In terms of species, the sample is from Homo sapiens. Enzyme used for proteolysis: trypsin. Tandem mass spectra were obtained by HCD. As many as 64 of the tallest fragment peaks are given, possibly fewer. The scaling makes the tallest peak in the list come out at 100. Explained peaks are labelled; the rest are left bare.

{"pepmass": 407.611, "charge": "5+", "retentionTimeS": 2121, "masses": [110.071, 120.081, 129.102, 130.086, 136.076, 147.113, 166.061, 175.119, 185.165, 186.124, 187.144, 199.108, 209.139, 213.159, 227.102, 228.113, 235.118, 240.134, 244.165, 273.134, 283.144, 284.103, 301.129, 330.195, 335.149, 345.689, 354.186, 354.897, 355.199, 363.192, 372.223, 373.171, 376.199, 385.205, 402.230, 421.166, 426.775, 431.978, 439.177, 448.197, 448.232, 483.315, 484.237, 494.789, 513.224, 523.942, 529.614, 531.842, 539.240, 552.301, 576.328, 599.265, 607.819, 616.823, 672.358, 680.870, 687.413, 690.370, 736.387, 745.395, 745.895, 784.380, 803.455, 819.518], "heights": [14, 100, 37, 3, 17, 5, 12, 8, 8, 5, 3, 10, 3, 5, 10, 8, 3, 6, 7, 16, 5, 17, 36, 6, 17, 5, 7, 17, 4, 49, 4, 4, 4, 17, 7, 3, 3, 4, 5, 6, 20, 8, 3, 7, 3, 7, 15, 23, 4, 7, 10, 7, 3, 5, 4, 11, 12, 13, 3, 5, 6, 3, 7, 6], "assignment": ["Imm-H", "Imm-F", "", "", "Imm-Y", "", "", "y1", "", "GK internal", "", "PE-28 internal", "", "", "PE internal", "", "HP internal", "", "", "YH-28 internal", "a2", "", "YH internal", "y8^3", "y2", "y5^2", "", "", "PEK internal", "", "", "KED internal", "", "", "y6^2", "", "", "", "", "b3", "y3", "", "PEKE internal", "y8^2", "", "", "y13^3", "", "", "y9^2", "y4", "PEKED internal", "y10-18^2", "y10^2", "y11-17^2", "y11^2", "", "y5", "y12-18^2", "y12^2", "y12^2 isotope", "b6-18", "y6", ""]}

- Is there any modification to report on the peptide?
  The answer is yes: carbamidomethylation on C15.

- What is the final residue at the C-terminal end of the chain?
  R, that is, arginine.

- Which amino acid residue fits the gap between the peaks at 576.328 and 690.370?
  Difference 114.042, in line with asparagine (N) (residue mass 114.043).

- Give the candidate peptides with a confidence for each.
  FYHPEKEDGKLNKLC[+57.0215]R (prob. 99%)